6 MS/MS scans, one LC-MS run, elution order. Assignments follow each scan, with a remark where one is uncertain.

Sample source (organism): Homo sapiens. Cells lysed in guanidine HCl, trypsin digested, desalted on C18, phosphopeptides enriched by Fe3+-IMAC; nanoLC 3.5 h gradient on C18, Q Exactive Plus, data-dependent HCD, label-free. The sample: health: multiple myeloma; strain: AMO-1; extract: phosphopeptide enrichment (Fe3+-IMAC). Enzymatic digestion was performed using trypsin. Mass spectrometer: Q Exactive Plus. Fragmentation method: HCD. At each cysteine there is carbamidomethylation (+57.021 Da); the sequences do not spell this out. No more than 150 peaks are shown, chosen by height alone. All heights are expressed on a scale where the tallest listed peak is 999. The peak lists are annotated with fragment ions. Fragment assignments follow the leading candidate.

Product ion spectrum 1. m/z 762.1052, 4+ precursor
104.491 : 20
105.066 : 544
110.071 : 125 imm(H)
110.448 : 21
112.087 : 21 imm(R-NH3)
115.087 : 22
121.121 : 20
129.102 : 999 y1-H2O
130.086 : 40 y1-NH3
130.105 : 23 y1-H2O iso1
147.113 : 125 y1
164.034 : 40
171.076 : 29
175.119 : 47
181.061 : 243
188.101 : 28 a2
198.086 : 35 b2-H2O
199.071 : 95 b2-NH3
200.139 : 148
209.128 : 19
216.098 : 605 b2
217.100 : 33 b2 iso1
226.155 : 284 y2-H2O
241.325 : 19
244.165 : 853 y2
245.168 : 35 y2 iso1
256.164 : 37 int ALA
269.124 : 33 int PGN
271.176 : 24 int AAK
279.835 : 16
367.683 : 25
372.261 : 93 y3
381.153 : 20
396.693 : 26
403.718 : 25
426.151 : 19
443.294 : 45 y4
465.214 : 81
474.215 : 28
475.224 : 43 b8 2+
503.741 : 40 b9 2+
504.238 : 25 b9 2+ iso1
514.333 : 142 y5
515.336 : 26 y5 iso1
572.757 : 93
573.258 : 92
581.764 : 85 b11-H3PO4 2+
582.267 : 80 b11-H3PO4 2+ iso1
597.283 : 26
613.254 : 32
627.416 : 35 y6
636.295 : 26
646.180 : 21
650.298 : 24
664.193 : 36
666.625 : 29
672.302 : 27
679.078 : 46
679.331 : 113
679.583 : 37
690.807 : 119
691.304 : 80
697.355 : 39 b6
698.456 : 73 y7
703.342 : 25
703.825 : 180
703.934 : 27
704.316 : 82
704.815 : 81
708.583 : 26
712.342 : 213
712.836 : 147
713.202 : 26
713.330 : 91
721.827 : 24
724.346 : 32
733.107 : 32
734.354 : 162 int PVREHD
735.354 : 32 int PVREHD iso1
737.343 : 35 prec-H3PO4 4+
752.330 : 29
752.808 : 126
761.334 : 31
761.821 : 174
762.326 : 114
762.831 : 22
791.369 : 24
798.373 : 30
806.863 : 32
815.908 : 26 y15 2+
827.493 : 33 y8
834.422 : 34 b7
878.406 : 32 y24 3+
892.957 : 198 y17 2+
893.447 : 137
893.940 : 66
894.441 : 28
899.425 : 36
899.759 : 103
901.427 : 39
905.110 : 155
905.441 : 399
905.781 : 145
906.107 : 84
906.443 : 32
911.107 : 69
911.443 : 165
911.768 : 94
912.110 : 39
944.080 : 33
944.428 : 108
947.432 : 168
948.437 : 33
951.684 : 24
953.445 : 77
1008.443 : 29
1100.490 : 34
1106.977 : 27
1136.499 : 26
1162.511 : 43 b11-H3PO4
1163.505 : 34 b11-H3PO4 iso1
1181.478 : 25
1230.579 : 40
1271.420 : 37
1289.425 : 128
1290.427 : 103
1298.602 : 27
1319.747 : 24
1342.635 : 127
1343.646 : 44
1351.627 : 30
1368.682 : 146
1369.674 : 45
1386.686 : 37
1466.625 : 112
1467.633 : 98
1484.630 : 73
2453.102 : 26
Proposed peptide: SQPVREHDGSS(+79.97)PGNTGKENCEALAAKPK isolated at M+1 (more likely than not); SQPVREHDGS(+79.97)SPGNTGKENCEALAAKPK isolated at M+1 (less likely)
Too few site-determining ions to place the modification firmly.
Neutral mass: 3044.392 Da (M+1 peak)

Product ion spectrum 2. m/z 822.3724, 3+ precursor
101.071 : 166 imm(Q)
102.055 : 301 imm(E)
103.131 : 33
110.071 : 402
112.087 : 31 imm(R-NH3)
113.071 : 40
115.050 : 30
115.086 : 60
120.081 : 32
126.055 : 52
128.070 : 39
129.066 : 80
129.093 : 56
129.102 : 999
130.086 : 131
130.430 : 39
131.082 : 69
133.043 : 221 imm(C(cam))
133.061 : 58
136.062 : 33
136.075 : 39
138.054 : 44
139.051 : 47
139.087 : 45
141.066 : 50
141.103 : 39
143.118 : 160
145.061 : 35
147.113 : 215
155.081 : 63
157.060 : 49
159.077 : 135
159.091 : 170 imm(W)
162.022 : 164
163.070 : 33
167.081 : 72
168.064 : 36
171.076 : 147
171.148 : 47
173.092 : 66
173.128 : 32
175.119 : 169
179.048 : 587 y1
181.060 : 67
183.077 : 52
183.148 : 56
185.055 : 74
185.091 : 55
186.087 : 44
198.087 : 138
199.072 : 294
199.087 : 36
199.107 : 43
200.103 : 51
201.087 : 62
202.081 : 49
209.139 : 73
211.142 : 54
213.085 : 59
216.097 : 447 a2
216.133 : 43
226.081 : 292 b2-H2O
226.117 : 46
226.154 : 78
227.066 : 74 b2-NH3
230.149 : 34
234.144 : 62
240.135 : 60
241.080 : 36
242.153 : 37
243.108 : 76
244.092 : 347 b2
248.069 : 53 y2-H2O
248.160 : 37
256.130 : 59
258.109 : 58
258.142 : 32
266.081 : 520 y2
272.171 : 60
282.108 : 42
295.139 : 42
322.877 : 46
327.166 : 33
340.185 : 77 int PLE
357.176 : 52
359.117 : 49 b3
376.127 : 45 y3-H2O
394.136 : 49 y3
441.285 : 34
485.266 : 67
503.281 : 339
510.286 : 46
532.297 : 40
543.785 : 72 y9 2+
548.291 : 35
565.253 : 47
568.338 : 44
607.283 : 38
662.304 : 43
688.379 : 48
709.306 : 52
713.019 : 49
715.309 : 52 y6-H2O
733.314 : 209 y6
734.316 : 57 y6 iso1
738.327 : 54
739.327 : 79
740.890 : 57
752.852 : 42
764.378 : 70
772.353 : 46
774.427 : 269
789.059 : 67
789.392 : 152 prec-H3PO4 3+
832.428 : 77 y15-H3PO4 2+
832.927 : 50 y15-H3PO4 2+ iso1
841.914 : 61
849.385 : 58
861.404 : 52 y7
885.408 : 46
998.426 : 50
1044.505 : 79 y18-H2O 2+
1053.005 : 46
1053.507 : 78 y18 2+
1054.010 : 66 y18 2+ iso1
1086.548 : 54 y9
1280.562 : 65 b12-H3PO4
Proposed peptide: NEDGTWPRGPST(+79.97)PKKPLEQSC isolated at M+1 (about even); NEDGTWPRGPS(+79.97)TPKKPLEQSC isolated at M+1 (less likely)
Too few site-determining ions to place the modification firmly.
Neutral mass: 2464.095 Da (M+1 peak)

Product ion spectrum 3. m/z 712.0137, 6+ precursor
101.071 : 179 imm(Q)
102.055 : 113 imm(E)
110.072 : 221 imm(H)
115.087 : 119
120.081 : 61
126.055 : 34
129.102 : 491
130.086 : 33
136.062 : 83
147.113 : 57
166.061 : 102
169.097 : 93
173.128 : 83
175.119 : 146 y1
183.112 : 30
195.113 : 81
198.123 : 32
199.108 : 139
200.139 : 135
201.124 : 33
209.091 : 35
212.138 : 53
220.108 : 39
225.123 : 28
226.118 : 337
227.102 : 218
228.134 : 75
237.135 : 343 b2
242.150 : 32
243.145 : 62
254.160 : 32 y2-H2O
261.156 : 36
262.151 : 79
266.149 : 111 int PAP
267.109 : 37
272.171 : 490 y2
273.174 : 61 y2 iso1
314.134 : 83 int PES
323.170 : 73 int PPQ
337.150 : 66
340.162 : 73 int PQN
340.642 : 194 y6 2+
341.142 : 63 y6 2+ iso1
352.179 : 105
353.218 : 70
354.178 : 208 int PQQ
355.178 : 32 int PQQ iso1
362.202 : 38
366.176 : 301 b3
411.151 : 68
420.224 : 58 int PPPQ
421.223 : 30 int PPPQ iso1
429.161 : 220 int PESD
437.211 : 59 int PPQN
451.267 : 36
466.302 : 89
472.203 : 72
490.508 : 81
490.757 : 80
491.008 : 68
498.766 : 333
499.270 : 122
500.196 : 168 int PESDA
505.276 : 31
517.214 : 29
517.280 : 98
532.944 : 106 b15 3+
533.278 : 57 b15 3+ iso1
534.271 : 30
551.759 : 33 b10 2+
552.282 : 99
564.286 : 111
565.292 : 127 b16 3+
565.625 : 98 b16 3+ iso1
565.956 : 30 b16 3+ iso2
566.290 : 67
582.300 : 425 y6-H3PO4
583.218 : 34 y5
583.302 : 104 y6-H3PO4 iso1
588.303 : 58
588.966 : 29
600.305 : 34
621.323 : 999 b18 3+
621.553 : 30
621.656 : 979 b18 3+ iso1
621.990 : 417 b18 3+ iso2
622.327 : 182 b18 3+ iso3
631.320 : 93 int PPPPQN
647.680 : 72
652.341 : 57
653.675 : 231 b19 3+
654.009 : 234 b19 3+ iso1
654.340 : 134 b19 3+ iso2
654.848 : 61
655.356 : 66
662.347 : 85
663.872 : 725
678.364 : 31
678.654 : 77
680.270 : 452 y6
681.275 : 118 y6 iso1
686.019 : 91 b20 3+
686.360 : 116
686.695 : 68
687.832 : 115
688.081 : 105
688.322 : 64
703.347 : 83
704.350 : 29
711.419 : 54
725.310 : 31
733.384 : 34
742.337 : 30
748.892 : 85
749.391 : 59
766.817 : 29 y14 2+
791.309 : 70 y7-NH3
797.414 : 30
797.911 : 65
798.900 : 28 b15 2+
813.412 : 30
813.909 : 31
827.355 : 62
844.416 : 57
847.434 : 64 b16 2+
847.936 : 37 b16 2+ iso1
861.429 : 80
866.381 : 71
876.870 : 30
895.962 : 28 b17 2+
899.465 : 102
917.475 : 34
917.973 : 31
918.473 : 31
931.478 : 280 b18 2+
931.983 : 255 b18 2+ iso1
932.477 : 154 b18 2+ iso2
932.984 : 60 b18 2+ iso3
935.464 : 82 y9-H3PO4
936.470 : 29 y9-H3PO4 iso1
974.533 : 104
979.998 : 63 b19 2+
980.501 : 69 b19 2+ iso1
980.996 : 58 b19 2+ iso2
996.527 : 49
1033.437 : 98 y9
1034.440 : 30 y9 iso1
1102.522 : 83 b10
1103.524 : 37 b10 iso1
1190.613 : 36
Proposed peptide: VHEPPREDAAPTKPAPPAPPPPQNLQPESDAPQQPGSS(+79.97)PR isolated at M+2 (more likely than not); VHEPPREDAAPTKPAPPAPPPPQNLQPESDAPQQPGS(+79.97)SPR isolated at M+2 (less likely)
Too few site-determining ions to place the modification firmly.
Neutral mass: 4266.039 Da (M+2 peak)

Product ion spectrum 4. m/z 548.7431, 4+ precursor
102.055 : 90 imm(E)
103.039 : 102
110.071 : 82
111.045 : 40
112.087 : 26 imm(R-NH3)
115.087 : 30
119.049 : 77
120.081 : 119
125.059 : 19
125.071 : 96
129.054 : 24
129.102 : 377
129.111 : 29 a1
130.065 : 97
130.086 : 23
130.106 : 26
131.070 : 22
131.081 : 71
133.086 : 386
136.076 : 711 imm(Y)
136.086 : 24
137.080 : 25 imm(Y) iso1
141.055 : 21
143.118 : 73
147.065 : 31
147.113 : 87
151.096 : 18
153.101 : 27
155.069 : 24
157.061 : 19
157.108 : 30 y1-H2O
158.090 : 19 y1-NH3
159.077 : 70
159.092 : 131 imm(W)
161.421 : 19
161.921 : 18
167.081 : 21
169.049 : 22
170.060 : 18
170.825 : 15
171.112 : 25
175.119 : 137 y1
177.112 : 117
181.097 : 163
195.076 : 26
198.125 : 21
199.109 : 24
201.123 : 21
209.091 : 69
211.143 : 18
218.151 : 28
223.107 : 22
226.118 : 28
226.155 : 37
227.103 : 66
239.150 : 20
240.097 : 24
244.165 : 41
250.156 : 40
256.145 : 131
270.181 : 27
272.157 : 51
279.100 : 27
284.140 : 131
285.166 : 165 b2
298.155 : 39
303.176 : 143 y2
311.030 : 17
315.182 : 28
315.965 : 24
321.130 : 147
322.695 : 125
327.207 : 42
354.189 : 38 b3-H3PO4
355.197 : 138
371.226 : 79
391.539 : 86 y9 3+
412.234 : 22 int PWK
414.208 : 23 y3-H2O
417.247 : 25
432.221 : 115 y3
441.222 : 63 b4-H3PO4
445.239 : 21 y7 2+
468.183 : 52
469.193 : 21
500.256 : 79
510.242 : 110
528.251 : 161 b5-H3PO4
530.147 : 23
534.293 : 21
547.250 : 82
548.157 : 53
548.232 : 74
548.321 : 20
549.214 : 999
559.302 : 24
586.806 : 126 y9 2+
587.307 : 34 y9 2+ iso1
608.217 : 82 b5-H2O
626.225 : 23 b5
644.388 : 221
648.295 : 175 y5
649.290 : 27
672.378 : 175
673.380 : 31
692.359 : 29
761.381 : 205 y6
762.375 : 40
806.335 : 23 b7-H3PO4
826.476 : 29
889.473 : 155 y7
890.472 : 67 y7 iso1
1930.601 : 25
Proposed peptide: RQS(+79.97)SSYDDPWKITDEQR isolated at M+1 (more likely than not); RQSS(+79.97)SYDDPWKITDEQR isolated at M+1 (less likely); RQSSS(+79.97)YDDPWKITDEQR isolated at M+1 (less likely)
Too few site-determining ions to place the modification firmly.
Neutral mass: 2190.943 Da (M+1 peak)

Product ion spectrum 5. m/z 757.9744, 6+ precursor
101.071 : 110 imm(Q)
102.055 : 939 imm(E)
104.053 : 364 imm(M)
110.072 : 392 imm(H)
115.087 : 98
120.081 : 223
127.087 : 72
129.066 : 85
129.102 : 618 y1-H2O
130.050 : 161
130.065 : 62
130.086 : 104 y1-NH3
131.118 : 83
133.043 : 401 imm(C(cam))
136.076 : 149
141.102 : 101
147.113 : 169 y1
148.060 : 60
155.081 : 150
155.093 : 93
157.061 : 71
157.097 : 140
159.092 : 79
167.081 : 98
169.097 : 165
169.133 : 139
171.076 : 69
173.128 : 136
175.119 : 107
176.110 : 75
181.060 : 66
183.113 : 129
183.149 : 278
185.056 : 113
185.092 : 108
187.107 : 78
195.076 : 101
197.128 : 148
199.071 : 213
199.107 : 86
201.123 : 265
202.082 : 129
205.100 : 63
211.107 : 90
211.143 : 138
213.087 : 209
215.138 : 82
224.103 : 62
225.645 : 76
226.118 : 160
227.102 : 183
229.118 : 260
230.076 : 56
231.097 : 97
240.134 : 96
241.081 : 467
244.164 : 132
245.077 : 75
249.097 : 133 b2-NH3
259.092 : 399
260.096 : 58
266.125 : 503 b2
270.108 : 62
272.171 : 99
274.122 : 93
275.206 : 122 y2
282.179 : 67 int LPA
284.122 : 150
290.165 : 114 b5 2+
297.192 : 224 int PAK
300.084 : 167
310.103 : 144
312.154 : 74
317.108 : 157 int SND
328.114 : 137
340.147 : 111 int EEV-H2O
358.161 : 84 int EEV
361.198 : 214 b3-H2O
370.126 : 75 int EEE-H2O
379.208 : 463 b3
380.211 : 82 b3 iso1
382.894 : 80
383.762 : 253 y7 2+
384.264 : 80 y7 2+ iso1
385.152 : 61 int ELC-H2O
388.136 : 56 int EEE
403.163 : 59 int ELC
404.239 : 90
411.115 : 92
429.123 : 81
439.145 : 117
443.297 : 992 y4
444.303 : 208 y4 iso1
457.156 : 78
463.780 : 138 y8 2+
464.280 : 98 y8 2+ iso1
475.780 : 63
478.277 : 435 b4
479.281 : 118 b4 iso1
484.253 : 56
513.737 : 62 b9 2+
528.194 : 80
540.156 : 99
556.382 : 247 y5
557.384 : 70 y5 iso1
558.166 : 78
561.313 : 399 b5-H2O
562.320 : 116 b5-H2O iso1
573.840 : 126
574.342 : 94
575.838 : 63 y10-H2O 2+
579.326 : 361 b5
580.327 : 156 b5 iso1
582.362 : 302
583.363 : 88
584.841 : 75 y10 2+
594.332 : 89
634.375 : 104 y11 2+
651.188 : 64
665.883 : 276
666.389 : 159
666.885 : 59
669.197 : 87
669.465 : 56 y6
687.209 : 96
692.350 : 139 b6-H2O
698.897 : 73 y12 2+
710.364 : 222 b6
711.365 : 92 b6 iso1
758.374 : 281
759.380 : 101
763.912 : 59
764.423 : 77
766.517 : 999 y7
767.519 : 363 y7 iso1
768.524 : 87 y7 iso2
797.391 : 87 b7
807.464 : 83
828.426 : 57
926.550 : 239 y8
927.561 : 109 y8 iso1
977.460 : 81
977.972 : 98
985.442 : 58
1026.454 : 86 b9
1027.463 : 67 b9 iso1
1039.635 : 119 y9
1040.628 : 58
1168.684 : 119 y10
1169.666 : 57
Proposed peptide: HQIVTMSNDVS(+79.97)EEES(+79.97)EEEEEDS(+79.97)DEEEVELCPILPAKK (about even); HQIVTMS(+79.97)NDVS(+79.97)EEESEEEEEDS(+79.97)DEEEVELCPILPAKK (less likely); HQIVTMS(+79.97)NDVS(+79.97)EEES(+79.97)EEEEEDSDEEEVELCPILPAKK (less likely); HQIVTMS(+79.97)NDVSEEES(+79.97)EEEEEDS(+79.97)DEEEVELCPILPAKK (less likely)
Too few site-determining ions to place the modification firmly.
Neutral mass: 4541.803 Da

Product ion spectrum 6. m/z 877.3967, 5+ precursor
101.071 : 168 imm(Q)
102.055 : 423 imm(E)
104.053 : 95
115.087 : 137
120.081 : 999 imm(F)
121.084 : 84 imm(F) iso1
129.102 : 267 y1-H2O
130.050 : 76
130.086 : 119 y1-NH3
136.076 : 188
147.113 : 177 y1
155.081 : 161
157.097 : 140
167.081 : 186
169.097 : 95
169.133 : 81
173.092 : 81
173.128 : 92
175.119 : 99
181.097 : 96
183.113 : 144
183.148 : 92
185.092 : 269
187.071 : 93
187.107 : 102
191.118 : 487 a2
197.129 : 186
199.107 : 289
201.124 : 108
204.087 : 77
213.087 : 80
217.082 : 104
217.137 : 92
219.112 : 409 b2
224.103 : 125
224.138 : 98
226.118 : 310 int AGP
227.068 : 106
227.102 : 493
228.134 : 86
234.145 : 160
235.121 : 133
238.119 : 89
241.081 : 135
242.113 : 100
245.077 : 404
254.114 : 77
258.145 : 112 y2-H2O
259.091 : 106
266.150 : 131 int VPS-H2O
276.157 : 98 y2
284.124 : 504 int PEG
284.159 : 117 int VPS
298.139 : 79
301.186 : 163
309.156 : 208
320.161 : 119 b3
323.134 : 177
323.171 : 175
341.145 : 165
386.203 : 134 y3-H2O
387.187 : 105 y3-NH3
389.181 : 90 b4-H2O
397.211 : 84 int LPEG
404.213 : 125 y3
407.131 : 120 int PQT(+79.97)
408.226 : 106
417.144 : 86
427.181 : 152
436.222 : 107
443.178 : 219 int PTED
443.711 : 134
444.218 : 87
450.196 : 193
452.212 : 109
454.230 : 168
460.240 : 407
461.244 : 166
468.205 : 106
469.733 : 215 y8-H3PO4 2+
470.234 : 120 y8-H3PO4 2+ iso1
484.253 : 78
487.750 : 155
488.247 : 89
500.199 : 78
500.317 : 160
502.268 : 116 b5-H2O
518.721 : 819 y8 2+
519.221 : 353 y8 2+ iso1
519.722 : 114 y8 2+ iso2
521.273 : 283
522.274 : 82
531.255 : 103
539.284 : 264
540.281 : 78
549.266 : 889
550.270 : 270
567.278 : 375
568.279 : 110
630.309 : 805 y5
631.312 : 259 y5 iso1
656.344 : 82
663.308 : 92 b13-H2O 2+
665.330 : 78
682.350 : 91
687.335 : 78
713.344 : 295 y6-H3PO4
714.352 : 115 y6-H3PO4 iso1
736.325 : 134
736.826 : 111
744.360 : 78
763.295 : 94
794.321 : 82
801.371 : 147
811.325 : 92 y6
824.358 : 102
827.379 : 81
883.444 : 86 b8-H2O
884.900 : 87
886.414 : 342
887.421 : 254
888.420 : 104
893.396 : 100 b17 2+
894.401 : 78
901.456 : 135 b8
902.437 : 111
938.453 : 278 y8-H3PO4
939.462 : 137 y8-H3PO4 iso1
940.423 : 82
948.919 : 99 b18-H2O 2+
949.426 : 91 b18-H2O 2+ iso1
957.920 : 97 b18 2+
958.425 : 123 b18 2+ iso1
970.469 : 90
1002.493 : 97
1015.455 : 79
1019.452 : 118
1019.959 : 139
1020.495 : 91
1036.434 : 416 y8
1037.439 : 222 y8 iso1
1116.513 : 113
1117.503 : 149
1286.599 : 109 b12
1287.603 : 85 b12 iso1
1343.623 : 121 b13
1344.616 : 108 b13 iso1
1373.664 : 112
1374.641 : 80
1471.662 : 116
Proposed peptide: FATSLPHFPGCAGPTEDELSLPEGPS(+79.97)VPSSSLPQT(+79.97)PEQEK isolated at M+2 (less likely); FATSLPHFPGCAGPTEDELSLPEGPSVPS(+79.97)SSLPQT(+79.97)PEQEK isolated at M+2 (less likely); FATSLPHFPGCAGPTEDELS(+79.97)LPEGPSVPSSSLPQT(+79.97)PEQEK isolated at M+2 (less likely); FATSLPHFPGCAGPTEDELSLPEGPSVPSS(+79.97)SLPQT(+79.97)PEQEK isolated at M+2 (less likely)
Too few site-determining ions to place the modification firmly.
Neutral mass: 4381.947 Da (M+2 peak)